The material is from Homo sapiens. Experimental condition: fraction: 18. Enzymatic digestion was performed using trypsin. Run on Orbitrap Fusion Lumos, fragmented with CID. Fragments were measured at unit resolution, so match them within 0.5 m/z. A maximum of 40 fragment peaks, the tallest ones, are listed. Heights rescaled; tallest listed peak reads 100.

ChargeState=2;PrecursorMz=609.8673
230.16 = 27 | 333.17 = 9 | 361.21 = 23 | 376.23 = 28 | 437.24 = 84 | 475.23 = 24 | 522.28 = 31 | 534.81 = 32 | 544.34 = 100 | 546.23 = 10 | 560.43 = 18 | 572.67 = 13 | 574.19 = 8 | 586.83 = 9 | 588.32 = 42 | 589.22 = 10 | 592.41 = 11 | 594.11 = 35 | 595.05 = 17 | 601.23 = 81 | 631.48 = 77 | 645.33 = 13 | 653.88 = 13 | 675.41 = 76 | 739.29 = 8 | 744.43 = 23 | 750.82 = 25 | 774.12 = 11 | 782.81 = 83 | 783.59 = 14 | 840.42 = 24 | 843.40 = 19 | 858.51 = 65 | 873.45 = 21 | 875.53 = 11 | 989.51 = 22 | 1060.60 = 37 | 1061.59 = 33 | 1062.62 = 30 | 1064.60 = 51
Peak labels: 333.17 a1, 361.21 b1, 376.23 y1, 475.23 b2, 544.34 y3, 560.43 a3, 588.32 b3, 589.22 b3 13C, 601.23 precursor-H2O++, 631.48 y4, 675.41 b4, 744.43 y5, 840.42 y6-H2O, 843.40 b6, 858.51 y6
Sequences that fit:
  (tmt)-MNLSPAK(tmt) | very high, 99%
Monoisotopic mass: 1217.7208 Da
Taxon: Homo sapiens
Order not fixed by the main ion series: P5-A6